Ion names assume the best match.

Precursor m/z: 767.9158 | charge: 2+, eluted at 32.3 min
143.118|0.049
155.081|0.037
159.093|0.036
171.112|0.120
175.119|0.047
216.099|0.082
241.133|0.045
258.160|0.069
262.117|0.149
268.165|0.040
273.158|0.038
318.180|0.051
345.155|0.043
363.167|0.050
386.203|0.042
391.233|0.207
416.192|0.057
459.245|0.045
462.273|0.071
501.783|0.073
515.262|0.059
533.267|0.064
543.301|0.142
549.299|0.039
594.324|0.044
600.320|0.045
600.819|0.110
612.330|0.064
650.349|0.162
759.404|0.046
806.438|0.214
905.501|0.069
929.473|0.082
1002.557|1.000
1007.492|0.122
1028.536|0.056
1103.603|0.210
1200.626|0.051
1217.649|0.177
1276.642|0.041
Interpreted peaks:
a2	143.118
b2	171.112
NT internal	216.099
FN internal	262.117
b3	318.180
FNT-H2O internal	345.155
FNT internal	363.167
y3	391.233
y4	462.273
y10++	501.783
b5-H2O	515.262
b5	533.267
y11-H2O++	543.301
y5	549.299
y12-H2O++	600.320
y12-NH3++	600.819
y6	650.349
prec-NH3++	759.404
y8	806.438
y9	905.501
y10	1002.557
y11	1103.603
y12-NH3	1200.626
y12	1217.649
Proposed sequence: VAFNTPVGVTSAPFK
ID confidence: 99%
Precursor error: -1.4 ppm; Intensity explained: 79%; Protein match: Peptidyl-prolyl cis-trans isomerase (At1g26550, A0A178WE75); Protein's organism: Arabidopsis thaliana; Specificity: one end was not made by the enzyme; Residues the ladder does not order: V1-A2, G8-V9, P13-K15

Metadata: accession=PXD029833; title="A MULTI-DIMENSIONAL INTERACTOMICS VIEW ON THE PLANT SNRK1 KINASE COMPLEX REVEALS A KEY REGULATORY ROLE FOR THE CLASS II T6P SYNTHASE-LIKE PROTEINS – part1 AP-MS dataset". Taxonomy: Arabidopsis thaliana. Digested with trypsin.